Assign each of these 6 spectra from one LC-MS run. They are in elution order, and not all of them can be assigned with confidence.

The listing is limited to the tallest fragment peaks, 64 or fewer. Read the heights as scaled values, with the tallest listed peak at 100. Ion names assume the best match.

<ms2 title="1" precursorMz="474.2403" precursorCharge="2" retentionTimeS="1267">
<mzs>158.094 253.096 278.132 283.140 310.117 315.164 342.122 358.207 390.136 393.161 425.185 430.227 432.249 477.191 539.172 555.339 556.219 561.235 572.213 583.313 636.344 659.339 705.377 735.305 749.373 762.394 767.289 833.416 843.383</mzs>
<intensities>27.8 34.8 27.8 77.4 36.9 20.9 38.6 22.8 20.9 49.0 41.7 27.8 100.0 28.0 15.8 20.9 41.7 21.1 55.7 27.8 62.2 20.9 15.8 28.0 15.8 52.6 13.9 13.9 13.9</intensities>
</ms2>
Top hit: none found
Observed mass: 946.466 Da

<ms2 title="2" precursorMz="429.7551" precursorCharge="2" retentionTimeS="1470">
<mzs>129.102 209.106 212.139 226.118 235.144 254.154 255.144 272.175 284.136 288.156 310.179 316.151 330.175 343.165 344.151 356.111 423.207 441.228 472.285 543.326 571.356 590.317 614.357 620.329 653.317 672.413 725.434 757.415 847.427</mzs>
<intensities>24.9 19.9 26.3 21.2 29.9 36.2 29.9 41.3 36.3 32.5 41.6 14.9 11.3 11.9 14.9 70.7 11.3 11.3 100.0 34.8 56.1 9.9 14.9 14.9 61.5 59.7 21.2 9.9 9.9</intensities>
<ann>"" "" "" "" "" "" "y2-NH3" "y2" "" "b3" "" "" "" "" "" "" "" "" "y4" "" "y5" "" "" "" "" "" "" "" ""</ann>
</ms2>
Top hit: SLSVLSPR
Est. probability: 0.45
Close rivals: something else, probability 0.55
Observed mass: 857.496 Da

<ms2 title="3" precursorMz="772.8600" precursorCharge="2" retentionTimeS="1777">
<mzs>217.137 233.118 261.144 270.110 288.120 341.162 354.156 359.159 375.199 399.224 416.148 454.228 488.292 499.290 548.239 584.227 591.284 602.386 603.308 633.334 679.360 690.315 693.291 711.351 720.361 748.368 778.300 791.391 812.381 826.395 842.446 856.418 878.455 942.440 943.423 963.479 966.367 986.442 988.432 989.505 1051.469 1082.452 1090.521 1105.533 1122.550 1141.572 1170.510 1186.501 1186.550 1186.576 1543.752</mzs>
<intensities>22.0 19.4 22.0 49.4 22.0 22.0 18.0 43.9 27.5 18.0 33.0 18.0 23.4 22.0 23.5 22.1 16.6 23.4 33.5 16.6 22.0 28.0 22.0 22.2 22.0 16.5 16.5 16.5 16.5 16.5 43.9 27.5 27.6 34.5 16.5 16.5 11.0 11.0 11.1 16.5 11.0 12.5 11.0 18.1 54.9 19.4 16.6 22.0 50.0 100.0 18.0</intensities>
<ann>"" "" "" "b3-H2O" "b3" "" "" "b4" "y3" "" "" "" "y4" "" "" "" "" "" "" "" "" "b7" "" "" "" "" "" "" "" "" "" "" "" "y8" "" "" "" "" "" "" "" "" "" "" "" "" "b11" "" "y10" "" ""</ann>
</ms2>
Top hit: GTEAPFSGM[Oxidation]YLNNK
Est. probability: 0.90
Close rivals: nothing close
Modifications: oxidation on M9
Precursor mass error: +5.0 ppm
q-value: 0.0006
From protein: Methionine-R-sulfoxide reductase B2, mitochondrial (Msrb2, Q78J03)
Observed mass: 1543.705 Da

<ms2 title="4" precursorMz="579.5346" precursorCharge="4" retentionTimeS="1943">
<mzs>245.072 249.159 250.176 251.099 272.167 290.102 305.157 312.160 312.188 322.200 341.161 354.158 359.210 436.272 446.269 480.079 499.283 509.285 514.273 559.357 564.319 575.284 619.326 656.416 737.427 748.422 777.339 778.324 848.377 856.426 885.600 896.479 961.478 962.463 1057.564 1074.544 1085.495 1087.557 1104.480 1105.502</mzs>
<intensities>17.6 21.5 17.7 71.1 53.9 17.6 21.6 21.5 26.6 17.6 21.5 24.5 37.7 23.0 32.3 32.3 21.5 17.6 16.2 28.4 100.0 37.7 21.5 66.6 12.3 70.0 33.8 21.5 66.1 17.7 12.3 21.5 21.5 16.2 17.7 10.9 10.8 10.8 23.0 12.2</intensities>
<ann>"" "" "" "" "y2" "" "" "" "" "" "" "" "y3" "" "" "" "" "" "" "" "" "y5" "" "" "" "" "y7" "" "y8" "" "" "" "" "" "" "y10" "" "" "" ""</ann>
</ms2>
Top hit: C[Carbamidomethyl]EDRPVVFTHLLASDSESPR
Est. probability: 0.90
Close rivals: nothing close
Modifications: carbamidomethylation on C1
Precursor mass error: +3.5 ppm
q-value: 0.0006
From protein: UPF0598 protein C8orf82 homolog (Q8VE95)
Observed mass: 2314.109 Da

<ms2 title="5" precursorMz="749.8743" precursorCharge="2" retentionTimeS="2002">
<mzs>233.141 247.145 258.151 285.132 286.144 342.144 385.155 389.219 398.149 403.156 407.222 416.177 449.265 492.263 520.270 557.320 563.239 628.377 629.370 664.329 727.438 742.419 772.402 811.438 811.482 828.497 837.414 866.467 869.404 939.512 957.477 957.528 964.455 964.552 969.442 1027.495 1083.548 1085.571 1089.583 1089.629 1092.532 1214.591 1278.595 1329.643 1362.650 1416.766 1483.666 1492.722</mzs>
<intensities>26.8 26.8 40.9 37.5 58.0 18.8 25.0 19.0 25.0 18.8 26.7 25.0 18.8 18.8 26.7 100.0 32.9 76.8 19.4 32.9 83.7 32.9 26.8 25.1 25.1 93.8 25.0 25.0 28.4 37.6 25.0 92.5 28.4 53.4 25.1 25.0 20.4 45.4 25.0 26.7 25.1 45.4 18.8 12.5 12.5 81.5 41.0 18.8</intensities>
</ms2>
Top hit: unassigned
Observed mass: 1497.734 Da

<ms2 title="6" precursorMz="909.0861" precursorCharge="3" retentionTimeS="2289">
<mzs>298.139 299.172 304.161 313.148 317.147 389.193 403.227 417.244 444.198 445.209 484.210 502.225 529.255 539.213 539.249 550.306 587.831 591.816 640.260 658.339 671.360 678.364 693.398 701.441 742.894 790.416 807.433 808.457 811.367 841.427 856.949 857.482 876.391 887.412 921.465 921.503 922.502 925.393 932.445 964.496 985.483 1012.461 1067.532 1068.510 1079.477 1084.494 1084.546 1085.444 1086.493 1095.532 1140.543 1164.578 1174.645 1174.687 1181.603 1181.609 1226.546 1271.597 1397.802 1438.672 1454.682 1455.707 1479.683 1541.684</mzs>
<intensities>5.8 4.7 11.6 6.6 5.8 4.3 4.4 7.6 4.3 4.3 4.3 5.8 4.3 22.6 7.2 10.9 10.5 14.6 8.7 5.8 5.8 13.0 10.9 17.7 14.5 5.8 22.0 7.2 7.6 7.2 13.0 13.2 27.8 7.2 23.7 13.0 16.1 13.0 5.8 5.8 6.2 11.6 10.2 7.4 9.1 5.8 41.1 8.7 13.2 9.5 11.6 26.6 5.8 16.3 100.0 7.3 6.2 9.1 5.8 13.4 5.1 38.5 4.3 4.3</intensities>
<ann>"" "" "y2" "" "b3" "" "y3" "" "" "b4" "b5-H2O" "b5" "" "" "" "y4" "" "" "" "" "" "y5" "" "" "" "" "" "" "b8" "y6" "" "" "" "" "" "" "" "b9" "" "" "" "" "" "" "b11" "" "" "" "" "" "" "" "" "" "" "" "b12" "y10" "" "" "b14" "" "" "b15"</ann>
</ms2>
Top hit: SQTQGPPDNPGFVESVDEYQFVER
Est. probability: 0.99
Close rivals: nothing close
Modifications: none
Precursor mass error: +2.2 ppm
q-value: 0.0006
From protein: Large ribosomal subunit protein mL49 (Mrpl49, Q9CQ40)
Observed mass: 2724.236 Da

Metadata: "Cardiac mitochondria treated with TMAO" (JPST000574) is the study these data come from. Species sampled: Mus musculus. Cardiac mitochondrial fractions; SDS-PAGE lanes cut into 7 sections, in-gel trypsin digestion; nano-LC (ChromeXP C18 chip, trap and elute, 40 min gradient) coupled to TripleTOF 5600+ via nano-ESI, duplicate injections. Sample details: run type: fraction series; material: cardiac mitochondria; extract: SDS-PAGE in-gel tryptic digest. enzyme=trypsin. The data come from TripleTOF 5600.